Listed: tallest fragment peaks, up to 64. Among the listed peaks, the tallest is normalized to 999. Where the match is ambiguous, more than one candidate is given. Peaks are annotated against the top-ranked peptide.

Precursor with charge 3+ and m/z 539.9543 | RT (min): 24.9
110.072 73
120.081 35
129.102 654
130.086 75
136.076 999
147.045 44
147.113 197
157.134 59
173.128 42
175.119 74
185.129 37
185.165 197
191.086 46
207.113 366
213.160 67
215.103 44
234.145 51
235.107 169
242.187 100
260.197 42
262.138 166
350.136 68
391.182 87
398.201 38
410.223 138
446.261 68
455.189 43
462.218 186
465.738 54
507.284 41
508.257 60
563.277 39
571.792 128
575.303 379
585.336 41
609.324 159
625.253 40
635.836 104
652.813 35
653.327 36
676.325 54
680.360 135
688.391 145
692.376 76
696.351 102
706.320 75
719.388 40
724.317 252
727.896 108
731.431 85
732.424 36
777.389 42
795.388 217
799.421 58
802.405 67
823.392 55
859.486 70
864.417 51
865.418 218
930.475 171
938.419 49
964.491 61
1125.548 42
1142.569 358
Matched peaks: y1-H2O (129.102) | y1-NH3 (130.086) | imm. Y (136.076) | y1 (147.113) | int AL-CO (157.134) | int AL (185.129) | a2 (207.113) | b2 (235.107) | int LK (242.187) | y2 (262.138) | y3 (391.182) | int PNDQ (455.189) | y4 (462.218) | b8++ (465.738) | y10-NH3++ (563.277) | y10++ (571.792) | y5 (575.303) | y11++ (635.836) | y6 (688.391) | y12++ (692.376) | y13-NH3++ (719.388) | y13++ (727.896) | y7-NH3 (799.421) | b7 (802.405) | b8 (930.475) | y10-NH3 (1125.548) | y10 (1142.569)
First choice: YALKPNDQILAEDK - confident, 99%
Formula: C72H116N18O24
Share of listed intensity explained: 63%
Backbone bonds with an ion: 11 of 13
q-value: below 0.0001
Neutral mass: 1616.841 Da
Another precursor seems to contribute: VDVHGSEVDAYDAIK [z=3] - b2 (215.103) | y2 (260.197) | y4 (446.261) | y5 (609.324) | y6 (680.360) | y7 (795.388) | b8 (823.392) | b9 (938.419)

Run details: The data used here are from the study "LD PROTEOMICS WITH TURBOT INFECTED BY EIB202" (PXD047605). Source organism: Scophthalmus maximus. Sample details: material: liver lipid droplets; time: 48 hours post-injection; treatment: PBS injection (control). Protease: trypsin. The spectra come from Q Exactive HF, and fragmentation was by HCD.